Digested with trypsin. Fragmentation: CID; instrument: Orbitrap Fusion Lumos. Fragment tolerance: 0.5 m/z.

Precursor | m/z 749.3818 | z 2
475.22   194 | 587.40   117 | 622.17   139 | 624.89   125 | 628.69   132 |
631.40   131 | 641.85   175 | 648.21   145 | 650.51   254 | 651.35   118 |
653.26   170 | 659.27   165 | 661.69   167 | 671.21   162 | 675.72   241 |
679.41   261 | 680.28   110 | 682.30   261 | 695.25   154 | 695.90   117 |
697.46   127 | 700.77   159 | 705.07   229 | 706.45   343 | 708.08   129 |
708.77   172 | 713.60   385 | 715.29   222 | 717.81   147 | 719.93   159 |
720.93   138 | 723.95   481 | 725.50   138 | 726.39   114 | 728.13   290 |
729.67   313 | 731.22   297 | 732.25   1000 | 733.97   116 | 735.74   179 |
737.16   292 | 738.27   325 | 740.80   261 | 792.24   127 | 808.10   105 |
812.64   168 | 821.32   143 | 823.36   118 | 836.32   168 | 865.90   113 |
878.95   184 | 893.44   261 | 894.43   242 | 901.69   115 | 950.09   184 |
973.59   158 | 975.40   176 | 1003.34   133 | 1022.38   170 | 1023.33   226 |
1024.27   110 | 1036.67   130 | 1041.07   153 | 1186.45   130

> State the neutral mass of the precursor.
1496.749 Da, which is the difference m/z − 1.00728 multiplied by 2.

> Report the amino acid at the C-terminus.
K, lysine.

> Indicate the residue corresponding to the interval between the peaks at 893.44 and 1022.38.
Delta = 128.94; match: glutamate (E) (residue mass 129.04).

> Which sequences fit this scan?
SPQYETLGFNLTK
Est. probability: 0.98
Other possibilities: none in contention

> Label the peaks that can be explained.
475.22 y4+
622.17 y5+
679.41 y6+
680.28 y6+ M+1
792.24 y7+
893.44 y8+
1022.38 y9+
1023.33 b9+
1024.27 b9+ M+1

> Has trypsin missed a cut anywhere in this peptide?
No missed sites.

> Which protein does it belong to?
Cytosolic purine 5'-nucleotidase (PIBRA_LOCUS10035, A0A9P0TMU3, Pieris brassicae), residues 164 to 176; the same sequence is also encoded elsewhere (other genes: 1).